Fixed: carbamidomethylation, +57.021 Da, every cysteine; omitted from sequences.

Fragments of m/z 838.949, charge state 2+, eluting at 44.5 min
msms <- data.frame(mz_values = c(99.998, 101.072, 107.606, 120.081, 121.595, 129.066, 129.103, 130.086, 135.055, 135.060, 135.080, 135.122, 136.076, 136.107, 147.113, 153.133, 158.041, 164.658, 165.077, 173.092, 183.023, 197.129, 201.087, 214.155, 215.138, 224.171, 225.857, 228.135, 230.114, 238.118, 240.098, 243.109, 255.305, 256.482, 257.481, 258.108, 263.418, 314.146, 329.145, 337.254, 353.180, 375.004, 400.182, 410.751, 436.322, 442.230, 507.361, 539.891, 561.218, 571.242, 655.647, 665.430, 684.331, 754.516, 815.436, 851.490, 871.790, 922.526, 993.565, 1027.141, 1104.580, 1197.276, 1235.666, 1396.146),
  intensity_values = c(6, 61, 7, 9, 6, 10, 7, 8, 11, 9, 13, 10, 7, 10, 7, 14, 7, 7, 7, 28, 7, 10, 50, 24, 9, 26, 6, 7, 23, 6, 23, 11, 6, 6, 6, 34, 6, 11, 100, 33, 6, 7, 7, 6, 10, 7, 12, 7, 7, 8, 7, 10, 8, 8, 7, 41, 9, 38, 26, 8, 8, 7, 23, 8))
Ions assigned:
- 101.072: immonium Q
- 129.066: internal AG
- 135.122: y1-18
- 136.107: y1-17
- 153.133: y1
- 173.092: a2
- 201.087: b2
- 224.171: y2
- 228.135: internal IN
- 230.114: internal ASA
- 240.098: internal EQ-18
- 243.109: internal NQ
- 258.108: internal EQ
- 314.146: internal NQA
- 329.145: b3
- 337.254: y3
- 436.322: y4
- 442.230: b4
- 507.361: y5
- 665.430: y7
- 684.331: b6
- 851.490: y9
- 922.526: y10
- 993.565: y11
- 1235.666: y13
Best candidate: AEQINQAAGEASAVLAK(+6), probability 99%
Monoisotopic mass: 1675.8836 Da | Backbone bonds with an ion: 12 of 16 | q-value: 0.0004 | Protein's organism: Mus musculus | Precursor neutral mass: 1675.883 Da | Order not shown by the fragments: A1-E2, N5-Q6, G9-E10, A11-S12

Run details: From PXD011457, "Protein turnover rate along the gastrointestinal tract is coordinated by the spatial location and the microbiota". The specimen is from Mus musculus. Sample details: treatment: germ-free. Protease used: trypsin. For these spectra the fragmentation method was HCD.